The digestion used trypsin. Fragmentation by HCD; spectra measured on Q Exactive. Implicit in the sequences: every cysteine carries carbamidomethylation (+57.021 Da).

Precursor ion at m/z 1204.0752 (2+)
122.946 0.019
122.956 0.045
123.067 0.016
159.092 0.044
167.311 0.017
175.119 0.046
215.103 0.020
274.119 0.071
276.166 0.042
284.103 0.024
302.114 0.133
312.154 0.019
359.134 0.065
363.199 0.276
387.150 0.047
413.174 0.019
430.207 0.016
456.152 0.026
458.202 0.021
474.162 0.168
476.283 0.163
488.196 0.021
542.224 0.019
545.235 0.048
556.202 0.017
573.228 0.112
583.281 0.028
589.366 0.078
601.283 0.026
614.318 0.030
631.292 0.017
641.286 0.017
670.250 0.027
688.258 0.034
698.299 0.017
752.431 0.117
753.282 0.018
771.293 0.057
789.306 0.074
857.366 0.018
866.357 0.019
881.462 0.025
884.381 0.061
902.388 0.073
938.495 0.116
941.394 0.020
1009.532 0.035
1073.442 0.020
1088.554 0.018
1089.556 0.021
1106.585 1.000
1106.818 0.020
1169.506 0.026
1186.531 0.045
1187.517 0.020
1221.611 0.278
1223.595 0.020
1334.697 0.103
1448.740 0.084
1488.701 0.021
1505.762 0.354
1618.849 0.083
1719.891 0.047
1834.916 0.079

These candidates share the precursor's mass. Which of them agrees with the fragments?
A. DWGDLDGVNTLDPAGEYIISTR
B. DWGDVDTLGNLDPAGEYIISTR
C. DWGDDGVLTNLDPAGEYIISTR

B (DWGDVDTLGNLDPAGEYIISTR). Number of matched b and y ions: 17 for A, 24 for B and 18 for C.

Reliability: 99%
Assignments: [(159.092, "imm(W)"), (175.119, "y1"), (215.103, "int DV"), (274.119, "a2"), (276.166, "y2"), (284.103, "b2-18"), (302.114, "b2"), (359.134, "b3"), (363.199, "y3"), (387.150, "int GDVD"), (456.152, "b4-18"), (458.202, "int WGDV"), (474.162, "b4"), (476.283, "y4"), (545.235, "a5"), (573.228, "b5"), (589.366, "y5"), (670.250, "b6-18"), (688.258, "b6"), (752.431, "y6"), (771.293, "b7-18"), (789.306, "b7"), (884.381, "b8-18"), (902.388, "b8"), (938.495, "y8"), (941.394, "b9-18"), (1009.532, "y9"), (1089.556, "y10-17"), (1106.585, "y10"), (1169.506, "b11-17"), (1186.531, "b11"), (1221.611, "y11"), (1334.697, "y12"), (1448.740, "y13"), (1505.762, "y14"), (1618.849, "y15"), (1719.891, "y16"), (1834.916, "y17")]